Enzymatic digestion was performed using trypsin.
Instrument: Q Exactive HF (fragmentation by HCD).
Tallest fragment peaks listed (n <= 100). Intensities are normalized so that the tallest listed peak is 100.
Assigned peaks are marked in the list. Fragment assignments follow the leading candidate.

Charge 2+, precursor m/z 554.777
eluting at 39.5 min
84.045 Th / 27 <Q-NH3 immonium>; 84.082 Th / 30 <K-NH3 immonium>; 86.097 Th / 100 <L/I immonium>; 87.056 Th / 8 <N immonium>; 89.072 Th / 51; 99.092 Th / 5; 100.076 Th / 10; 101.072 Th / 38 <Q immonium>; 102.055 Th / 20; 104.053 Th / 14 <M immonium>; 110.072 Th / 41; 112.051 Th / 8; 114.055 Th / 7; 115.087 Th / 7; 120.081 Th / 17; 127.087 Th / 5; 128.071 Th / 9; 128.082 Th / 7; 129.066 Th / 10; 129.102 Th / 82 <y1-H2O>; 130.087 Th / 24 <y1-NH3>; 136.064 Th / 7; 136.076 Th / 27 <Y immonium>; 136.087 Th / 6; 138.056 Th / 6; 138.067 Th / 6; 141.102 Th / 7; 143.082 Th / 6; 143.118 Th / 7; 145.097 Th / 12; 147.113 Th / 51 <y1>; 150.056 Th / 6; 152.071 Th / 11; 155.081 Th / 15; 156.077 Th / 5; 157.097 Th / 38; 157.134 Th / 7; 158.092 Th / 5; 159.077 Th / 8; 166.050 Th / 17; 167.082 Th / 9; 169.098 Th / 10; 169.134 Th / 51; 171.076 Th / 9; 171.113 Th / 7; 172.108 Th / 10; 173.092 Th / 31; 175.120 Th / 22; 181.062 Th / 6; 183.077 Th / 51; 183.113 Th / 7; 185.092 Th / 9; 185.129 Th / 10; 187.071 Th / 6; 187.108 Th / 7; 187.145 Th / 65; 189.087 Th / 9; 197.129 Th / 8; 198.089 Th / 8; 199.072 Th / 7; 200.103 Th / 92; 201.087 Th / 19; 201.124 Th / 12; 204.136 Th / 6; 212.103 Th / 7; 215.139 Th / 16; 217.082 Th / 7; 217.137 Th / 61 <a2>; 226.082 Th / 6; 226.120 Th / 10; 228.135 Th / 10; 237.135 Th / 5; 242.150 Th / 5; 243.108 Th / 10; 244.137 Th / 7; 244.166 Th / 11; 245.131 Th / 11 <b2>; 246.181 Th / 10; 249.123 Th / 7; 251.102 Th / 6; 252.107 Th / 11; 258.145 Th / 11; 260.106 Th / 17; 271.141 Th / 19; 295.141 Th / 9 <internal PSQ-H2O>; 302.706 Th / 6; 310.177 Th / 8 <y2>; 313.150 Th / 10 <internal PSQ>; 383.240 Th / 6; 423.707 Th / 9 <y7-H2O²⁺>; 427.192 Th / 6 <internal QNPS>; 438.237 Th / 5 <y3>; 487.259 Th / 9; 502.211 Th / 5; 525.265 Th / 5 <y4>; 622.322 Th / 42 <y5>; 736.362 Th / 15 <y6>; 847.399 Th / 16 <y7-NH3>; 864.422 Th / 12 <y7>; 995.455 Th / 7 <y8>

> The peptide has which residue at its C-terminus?
The residue is lysine (K).

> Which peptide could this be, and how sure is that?
IMQNPSQYK [secure]

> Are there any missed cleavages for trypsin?
There are none.

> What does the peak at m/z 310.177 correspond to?
m/z 310.177 corresponds to y2, i.e. the last 2 residues (YK), charge 1+.